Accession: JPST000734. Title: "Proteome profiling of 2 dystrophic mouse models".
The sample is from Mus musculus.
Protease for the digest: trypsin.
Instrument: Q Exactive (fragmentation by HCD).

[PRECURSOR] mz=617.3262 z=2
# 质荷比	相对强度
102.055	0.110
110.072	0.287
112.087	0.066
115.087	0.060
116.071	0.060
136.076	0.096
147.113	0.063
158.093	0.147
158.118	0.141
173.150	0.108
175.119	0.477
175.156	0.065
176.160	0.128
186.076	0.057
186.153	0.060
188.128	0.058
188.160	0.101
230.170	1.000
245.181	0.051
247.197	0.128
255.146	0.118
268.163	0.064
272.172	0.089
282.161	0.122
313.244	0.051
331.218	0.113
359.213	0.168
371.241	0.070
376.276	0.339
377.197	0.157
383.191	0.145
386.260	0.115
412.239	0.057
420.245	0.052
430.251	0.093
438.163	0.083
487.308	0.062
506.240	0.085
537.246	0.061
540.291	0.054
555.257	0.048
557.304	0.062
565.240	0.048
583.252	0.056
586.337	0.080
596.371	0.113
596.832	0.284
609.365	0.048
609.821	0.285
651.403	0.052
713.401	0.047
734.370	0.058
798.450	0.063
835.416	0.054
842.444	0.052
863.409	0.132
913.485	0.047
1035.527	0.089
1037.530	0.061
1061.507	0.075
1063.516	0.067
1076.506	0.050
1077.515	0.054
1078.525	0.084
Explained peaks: {"immonium E": 102.055, "immonium R-NH3": 112.087, "y(1)-NH3": 158.093, "y(1)": 175.119, "cleaved tag": 230.170, "y(2)-NH3": 255.146, "y(2)": 272.172, "y(3)": 371.241, "b(1)": 420.245, "b(4)": 734.370, "a(5)": 835.416, "b(5)": 863.409}
Best match: [TMT6plex]-W[Trp->Kynurenin]QGEEVPR
Conf.: 0.90
Next best: n/a
Calculated mass: 1232.6352 Da; Error: +2.1 ppm; Intensity explained: 32%; Observed mass: 1232.638 Da; Order taken from the database: Q2-E4